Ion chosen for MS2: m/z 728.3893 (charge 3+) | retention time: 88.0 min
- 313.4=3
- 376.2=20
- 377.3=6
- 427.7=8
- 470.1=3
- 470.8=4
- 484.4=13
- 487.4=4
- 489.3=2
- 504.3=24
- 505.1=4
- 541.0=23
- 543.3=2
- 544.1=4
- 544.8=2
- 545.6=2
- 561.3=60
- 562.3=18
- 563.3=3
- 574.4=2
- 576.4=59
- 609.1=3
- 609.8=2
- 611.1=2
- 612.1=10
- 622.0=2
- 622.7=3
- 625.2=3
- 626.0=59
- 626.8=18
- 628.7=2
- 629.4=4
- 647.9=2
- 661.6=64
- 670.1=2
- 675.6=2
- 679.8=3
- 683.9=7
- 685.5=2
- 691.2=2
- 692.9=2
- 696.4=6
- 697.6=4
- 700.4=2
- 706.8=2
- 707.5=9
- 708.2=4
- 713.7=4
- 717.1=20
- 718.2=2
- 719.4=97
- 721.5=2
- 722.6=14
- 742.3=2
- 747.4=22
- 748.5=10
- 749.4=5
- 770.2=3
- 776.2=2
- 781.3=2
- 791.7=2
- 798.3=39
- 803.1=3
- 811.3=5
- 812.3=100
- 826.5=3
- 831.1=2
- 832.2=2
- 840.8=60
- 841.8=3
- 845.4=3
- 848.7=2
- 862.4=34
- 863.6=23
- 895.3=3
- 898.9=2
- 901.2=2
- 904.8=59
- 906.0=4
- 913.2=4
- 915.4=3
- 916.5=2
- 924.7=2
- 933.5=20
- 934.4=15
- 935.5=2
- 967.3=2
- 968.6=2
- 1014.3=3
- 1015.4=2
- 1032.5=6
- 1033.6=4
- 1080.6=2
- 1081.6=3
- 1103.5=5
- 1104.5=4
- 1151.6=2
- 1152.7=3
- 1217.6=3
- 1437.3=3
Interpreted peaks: y1 = 376.2 | y2 = 504.3 | y3 = 561.3 | y4 = 747.4 | y5 = 862.4 | y6 = 933.5 | y7 = 1032.5 | y8 = 1103.5 | b3 = 625.2 | b6^2 = 484.4 | b7 = 1080.6 | b7^2 = 541.0 | b8 = 1151.6 | b8^2 = 576.4 | b9^2 = 626.0 | b10^2 = 661.6 | b12^2 = 812.3 | b13^2 = 840.8 | b14^2 = 904.8 | y5-NH3 = 845.4 | y6-H2O = 915.4 | parent-H2O^3 = 722.6 | y1 iso1 = 377.3 | y2 iso1 = 505.1 | y3 iso1 = 562.3 | y4 iso1 = 748.5 | y5 iso1 = 863.6 | y6 iso1 = 934.4 | y7 iso1 = 1033.6 | y8 iso1 = 1104.5
Potential peptides:
* [+229.1629]-EEHNDILAVADWGQK[+229.1629] (prob. 99%)
Monoisotopic mass: 2182.1424 Da
Protein match: Intraflagellar transport protein 122 homolog (Ift122, Q6NWV3)
Taxon: Mus musculus
Residues the ladder does not order: E1-H3, N4-I6

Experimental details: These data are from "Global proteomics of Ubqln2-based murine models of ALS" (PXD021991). Species listed for the study: Homo sapiens and Mus musculus. Recorded for this sample: material: hippocampus; tmt channels: Ubqln2 knockout and wild type littermates mixed; method: TMT10-plex SPS-MS3, Orbitrap Fusion; fraction: 1. Digestion protease: trypsin. Fragmentation by CID. Fragments were measured at unit resolution, so match them within 0.5 m/z.